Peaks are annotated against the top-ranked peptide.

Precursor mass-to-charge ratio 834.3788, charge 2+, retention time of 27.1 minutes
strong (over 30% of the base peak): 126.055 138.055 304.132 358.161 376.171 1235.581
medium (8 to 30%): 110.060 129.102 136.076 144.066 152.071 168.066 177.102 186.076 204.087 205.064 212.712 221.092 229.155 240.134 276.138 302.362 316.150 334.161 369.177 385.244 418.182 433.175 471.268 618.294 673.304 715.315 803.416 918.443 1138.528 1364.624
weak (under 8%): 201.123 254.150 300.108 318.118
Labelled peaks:
- imm. Y, 136.08
- b(2), 205.06
- b(3)-CH4SO, 240.13
- a(3), 276.14
- b(3), 304.13
- b(4)-CH4SO, 369.18
- b(4), 433.18
- y(5), 471.27
- y(12) 2+, 618.29
- y(8), 803.42
- y(9), 918.44
- y(11), 1138.53
- y(12), 1235.58
- y(13), 1364.62
Top candidate: M(+15.99)GVEPGYDFANPAGAR, strong
Theoretical neutral mass: 1666.7410 Da
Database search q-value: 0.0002
Specificity: one end was not made by the enzyme

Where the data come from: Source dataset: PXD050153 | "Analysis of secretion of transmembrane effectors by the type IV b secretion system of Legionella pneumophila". The sample was prepared from Legionella pneumophila. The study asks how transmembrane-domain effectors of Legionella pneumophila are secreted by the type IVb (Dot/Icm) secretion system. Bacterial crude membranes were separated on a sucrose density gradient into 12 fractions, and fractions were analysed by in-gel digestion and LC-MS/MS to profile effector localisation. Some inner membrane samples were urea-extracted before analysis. The proteins had been digested by trypsin. Note that the data were acquired on Q Exactive with HCD fragmentation.